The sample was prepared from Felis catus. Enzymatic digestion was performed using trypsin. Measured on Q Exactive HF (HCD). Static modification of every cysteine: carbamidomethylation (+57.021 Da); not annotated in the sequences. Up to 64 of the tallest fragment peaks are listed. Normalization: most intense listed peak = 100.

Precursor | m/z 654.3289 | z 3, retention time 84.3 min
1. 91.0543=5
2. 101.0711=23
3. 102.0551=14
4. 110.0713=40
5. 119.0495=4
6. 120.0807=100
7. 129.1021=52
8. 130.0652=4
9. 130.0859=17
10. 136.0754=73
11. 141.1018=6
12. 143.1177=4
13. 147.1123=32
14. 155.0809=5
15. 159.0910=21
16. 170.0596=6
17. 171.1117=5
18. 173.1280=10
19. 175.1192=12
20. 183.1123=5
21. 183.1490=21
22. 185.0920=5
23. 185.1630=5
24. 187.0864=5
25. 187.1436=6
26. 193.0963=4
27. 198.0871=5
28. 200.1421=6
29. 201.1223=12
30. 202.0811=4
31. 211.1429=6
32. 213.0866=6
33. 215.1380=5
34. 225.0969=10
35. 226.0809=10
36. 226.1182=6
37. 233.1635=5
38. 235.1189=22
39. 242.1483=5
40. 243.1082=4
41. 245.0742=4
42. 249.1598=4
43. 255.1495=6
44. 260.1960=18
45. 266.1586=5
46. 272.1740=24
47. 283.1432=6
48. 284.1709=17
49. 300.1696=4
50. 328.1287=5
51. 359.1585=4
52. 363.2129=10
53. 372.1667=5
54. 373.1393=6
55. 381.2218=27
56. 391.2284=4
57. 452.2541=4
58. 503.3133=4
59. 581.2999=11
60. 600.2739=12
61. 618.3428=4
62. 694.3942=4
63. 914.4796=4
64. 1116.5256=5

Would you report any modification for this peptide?
No, none to report.

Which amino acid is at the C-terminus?
Lysine, i.e. K.

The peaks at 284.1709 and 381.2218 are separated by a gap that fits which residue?
Observed 97.0509, residue mass 97.0528, matched to proline (P).

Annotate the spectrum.
147.1123: y1, 284.1709: y2, 381.2218: y3, 452.2541: y4, 581.2999: y5, 694.3942: y6, 914.4796: y8, 300.1696: b2, 129.1021: y1-H2O, 130.0859: y1-NH3, 266.1586: y2-H2O, 363.2129: y3-H2O, 272.1740: a2, 235.1189: int PH, 242.1483: int IQ, 245.0742: int DE, 101.0711: imm Q, 102.0551: imm E, 110.0713: imm H, 120.0807: imm F, 136.0754: imm Y, 159.0910: imm W

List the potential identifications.
WIQDEVEFGYIEAPHK (prob. 90%)